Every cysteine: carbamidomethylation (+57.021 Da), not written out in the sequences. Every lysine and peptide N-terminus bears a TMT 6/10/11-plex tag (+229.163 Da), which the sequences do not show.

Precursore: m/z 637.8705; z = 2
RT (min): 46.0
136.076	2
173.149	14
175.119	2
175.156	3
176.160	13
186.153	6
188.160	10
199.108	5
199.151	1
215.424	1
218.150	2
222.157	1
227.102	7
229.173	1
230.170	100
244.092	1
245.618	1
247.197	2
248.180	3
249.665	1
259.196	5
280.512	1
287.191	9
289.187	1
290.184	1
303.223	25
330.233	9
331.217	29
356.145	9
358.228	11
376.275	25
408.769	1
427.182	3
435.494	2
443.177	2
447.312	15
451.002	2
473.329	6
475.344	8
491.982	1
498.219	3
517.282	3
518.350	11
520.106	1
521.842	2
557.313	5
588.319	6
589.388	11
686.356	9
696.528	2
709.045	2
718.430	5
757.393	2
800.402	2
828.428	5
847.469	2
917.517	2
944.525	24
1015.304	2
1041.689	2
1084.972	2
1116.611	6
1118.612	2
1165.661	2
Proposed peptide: TPEEAAAK
Estimated probability: 99%
Next best: n/a
PTMs: only the fixed ones | Calculated mass: 1273.7284 Da | Precursor error: -1.5 ppm | Backbone bonds with an ion: 7 of 7 | Observed mass: 1273.726 Da | Order taken from the database: none
Labelled peaks:
136.076	2 <unassigned>
173.149	14 <unassigned>
175.119	2 <unassigned>
175.156	3 <unassigned>
176.160	13 <unassigned>
186.153	6 <unassigned>
188.160	10 <unassigned>
199.108	5 <unassigned>
199.151	1 <unassigned>
215.424	1 <unassigned>
218.150	2 <unassigned>
222.157	1 <unassigned>
227.102	7 <unassigned>
229.173	1 <unassigned>
230.170	100 <tag ion>
244.092	1 <unassigned>
245.618	1 <unassigned>
247.197	2 <unassigned>
248.180	3 <unassigned>
249.665	1 <unassigned>
259.196	5 <unassigned>
280.512	1 <unassigned>
287.191	9 <unassigned>
289.187	1 <unassigned>
290.184	1 <unassigned>
303.223	25 <a1>
330.233	9 <unassigned>
331.217	29 <b1>
356.145	9 <internal PEE>
358.228	11 <unassigned>
376.275	25 <y1>
408.769	1 <unassigned>
427.182	3 <internal PEEA>
435.494	2 <unassigned>
443.177	2 <unassigned>
447.312	15 <y2>
451.002	2 <unassigned>
473.329	6 <unassigned>
475.344	8 <unassigned>
491.982	1 <unassigned>
498.219	3 <internal PEEAA>
517.282	3 <unassigned>
518.350	11 <y3>
520.106	1 <unassigned>
521.842	2 <unassigned>
557.313	5 <b3>
588.319	6 <unassigned>
589.388	11 <y4>
686.356	9 <b4>
696.528	2 <unassigned>
709.045	2 <unassigned>
718.430	5 <y5>
757.393	2 <b5>
800.402	2 <unassigned>
828.428	5 <b6>
847.469	2 <y6>
917.517	2 <unassigned>
944.525	24 <y7>
1015.304	2 <unassigned>
1041.689	2 <unassigned>
1084.972	2 <unassigned>
1116.611	6 <unassigned>
1118.612	2 <unassigned>
1165.661	2 <unassigned>

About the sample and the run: Cleavage enzyme: trypsin. Instrument used: Q Exactive. Fragmentation used: HCD.